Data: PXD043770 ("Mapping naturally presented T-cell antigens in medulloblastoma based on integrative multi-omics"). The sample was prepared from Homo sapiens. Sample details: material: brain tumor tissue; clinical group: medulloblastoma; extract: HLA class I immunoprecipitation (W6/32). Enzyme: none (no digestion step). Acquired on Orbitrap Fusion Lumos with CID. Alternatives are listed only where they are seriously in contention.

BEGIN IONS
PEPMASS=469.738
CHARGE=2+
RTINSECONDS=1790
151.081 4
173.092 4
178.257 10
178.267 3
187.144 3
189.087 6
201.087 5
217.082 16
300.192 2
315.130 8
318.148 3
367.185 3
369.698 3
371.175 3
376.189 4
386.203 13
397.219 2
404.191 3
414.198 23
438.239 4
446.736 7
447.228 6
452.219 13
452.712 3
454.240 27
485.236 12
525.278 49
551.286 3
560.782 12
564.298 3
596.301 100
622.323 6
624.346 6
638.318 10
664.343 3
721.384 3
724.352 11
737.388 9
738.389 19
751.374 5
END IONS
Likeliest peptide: AENVAGHQI
Certainty: 99%
Next best: none in contention
Modified residues: none
Chemical formula: C39H63N13O14
Monoisotopic mass: 937.4617 Da
Bond coverage: 6 of 8
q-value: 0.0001
From protein: E3 ubiquitin-protein ligase TTC3 (TTC3, P53804)
Location: 1392-1400
Protein's organism: Homo sapiens
Stretches of unproven order: A1-E2, H7-Q8
Fragment annotation: 173.092 -> a2; 201.087 -> b2; 315.130 -> b3; 369.698 -> y7(2+); 386.203 -> a4; 397.219 -> y3; 404.191 -> b8(2+); 414.198 -> b4; 454.240 -> y4; 485.236 -> b5; 525.278 -> y5; 624.346 -> y6; 738.389 -> y7